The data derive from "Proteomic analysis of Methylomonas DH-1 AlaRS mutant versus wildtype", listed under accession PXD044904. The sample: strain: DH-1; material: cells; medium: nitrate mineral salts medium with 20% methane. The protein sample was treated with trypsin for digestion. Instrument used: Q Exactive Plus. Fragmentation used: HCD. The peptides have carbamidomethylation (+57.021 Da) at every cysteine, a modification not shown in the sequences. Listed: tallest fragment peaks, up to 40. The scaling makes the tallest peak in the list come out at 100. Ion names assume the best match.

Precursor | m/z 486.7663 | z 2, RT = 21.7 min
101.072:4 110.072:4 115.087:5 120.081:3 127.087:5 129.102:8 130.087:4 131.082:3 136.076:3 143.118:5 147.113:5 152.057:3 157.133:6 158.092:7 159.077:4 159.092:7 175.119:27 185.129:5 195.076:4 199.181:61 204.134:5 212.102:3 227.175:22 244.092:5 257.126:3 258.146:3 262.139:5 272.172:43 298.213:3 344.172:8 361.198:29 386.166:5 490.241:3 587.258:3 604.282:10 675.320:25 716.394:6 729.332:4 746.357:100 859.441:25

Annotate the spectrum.
y1 +R: 175.119
y2 +W: 361.198
y3 +E: 490.241
y4 +N: 604.282
y5 +A: 675.320
y6 +A: 746.357
y7 +L: 859.441
b2 +IL: 227.175
b3 +A: 298.213
y1-NH3: 158.092
y2-NH3: 344.172
y4-NH3: 587.258
y6-NH3: 729.332
a2: 199.181
int. LA-CO: 157.133
int. LA: 185.129
int. NE: 244.092
int. AAN: 257.126
int. AANE: 386.166
immonium W: 159.092

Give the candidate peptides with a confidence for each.
ILAANEWR
Match confidence: near certain, 99%

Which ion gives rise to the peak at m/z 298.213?
At m/z 298.213 the ion is b3, which denotes the first 3 residues (ILA), charge 1+.